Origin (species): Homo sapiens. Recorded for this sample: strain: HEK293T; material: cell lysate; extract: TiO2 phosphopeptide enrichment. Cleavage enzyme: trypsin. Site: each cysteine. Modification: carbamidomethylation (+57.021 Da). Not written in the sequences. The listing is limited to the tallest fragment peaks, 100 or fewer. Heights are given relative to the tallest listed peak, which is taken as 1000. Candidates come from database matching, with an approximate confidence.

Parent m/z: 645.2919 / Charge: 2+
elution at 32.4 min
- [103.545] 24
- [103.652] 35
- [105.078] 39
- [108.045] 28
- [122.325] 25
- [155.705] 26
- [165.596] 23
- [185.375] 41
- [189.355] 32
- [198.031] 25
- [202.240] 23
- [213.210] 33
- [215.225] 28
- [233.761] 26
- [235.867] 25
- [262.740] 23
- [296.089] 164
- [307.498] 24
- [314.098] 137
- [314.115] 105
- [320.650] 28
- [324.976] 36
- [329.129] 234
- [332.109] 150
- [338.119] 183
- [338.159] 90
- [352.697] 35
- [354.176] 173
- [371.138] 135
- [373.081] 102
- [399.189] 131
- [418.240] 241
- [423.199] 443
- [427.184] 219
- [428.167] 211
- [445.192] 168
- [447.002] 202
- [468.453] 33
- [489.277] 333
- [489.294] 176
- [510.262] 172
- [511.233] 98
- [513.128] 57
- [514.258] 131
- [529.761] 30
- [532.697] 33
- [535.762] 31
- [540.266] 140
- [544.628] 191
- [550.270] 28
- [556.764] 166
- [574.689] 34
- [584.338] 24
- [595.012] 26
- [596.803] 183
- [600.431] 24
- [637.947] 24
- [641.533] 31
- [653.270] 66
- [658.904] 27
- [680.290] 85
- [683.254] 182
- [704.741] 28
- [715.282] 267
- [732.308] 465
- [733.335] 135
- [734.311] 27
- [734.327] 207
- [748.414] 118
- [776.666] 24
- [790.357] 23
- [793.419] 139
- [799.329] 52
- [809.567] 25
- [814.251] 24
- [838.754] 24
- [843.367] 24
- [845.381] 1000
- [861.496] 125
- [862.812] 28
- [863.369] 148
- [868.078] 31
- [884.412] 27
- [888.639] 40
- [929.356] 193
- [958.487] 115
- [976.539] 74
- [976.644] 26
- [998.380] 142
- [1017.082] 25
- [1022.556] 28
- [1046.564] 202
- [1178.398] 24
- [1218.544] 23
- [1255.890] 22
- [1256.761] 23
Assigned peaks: 845.381 = y(7), 732.308 = y(6), 423.199 = y(7)^2, 489.277 = y(5), 715.282 = y(6)-17, 418.240 = y(4), 427.184 = b(4)-18, 929.356 = b(8), 445.192 = b(4), 332.109 = b(3), 998.380 = b(9)-18, 540.266 = b(5)-18, 314.098 = b(3)-18, 514.258 = y(9)-18^2, 958.487 = y(8)
Rank 1: EDSLLY[Phospho]AGSVR
Confidence in the match: very strong, 99%
Competing matches: nothing close
Mods: phosphorylation on Y6 | Chemical formula: C52H85N14O22P | Calculated mass: 1288.5700 Da | Precursor error: -0.6 ppm | Explained intensity: 42% | Cleavages seen: 6 of 10 | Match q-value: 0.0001 | Taxon: Homo sapiens